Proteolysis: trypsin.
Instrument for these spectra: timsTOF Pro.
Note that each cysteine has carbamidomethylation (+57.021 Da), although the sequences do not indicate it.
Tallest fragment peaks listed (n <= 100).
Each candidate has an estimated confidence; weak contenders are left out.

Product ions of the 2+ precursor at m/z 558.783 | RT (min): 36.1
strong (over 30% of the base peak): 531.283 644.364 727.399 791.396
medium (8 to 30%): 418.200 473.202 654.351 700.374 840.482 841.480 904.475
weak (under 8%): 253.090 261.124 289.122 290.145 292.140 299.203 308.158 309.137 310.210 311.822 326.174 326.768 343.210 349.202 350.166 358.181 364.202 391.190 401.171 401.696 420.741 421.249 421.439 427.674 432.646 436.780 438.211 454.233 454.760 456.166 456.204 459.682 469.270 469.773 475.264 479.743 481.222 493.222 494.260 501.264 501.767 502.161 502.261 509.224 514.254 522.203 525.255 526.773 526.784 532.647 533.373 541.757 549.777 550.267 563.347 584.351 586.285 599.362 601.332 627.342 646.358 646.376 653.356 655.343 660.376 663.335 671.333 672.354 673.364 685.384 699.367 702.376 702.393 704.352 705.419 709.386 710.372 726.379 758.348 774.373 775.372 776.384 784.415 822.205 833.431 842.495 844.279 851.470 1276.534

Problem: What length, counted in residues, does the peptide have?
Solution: 9 residues in total.

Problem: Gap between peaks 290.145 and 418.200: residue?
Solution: The match is glutamine (Q): gap 128.055, residue mass 128.059.

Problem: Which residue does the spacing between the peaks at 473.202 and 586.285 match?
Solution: Delta = 113.083; match: leucine or isoleucine (L/I) (residue mass 113.084).

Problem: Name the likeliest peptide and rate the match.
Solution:
#1 DPIM[Oxidation]ILQDR - high

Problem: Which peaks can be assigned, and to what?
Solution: 290.145 [y(2)], 308.158 [b(3)-H2O], 401.171 [y(3)-NH3], 418.200 [y(3)], 473.202 [b(4)], 502.261 [internal M[Oxidation]ILQ], 514.254 [y(4)-NH3], 526.784 [parent-CH4SO^2+], 531.283 [y(4)], 549.777 [parent-H2O^2+], 550.267 [parent-NH3^2+], 586.285 [b(5)], 627.342 [y(5)-NH3], 644.364 [y(5)], 699.367 [b(6)], 727.399 [y(6)-CH4SO], 774.373 [y(6)-NH3], 791.396 [y(6)], 840.482 [y(7)-CH4SO], 841.480 [y(7)-CH4SO isotope], 904.475 [y(7)]

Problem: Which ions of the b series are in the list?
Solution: b4, b5 and b6.